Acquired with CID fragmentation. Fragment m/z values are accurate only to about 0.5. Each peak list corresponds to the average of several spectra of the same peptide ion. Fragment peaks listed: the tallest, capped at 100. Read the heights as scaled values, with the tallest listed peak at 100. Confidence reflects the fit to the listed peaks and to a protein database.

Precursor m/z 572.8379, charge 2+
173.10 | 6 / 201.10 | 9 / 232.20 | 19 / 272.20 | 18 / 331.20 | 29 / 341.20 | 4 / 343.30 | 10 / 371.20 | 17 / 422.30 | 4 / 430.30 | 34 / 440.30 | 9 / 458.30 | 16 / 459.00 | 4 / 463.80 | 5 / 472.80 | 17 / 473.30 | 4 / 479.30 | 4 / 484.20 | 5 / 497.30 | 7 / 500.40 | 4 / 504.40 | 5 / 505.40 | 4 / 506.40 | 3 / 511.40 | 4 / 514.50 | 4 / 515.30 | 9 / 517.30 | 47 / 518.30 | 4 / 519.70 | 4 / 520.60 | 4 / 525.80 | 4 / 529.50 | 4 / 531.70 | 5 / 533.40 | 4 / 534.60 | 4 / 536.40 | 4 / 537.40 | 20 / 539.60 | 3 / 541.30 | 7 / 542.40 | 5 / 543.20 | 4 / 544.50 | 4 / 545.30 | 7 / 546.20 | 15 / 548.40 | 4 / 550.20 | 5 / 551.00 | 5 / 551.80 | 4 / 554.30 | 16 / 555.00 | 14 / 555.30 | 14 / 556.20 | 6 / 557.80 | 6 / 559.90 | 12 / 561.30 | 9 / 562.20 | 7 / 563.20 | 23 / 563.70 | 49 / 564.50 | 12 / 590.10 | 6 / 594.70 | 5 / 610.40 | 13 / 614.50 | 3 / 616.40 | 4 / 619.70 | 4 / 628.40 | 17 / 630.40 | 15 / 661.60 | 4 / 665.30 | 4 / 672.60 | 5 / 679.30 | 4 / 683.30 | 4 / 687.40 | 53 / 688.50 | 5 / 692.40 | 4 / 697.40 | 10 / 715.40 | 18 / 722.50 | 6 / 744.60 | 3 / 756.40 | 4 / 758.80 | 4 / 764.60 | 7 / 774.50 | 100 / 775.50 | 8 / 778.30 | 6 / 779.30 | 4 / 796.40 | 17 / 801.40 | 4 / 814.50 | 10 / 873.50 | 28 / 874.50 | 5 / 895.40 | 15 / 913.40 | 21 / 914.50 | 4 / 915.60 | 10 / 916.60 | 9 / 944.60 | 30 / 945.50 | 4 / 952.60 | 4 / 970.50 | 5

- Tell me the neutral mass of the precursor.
  It comes to 1143.661 Da, via (m/z − 1.00728) × 2.

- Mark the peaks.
  774.50 y8, 687.40 y7, 563.70 parent-H2O^2, 517.30 y5, 430.30 y4, 944.60 y10, 331.20 y3, 873.50 y9, 913.40 b10, 232.20 y2, 272.20 b3, 715.40 b8, 628.40 b7, 472.80 y10^2, 371.20 b4, 796.40 b9-H2O, 458.30 b5, 630.40 y6, 610.40 b7-H2O, 697.40 b8-H2O, 814.50 b9, 343.30 a4, 440.30 b5-H2O, 201.10 b2, 515.30 b6, 775.50 y8 13C, 497.30 b6-H2O, 173.10 a2, 970.50 b11, 874.50 y9 13C, 688.50 y7 13C, 518.30 y5 13C, 756.40 y8-H2O, 945.50 y10 13C, 952.60 b11-H2O, 914.50 b10 13C

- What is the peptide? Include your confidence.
  SLAVSGLSVVGR [99%]

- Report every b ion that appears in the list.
  b2, b3, b4, b5, b6, b7, b8, b9, b10 and b11.

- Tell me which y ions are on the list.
  y2, y3, y4, y5, y6, y7, y8, y9 and y10.

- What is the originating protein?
  DNA topoisomerase 2 (top2, P08096), residues 511 to 522.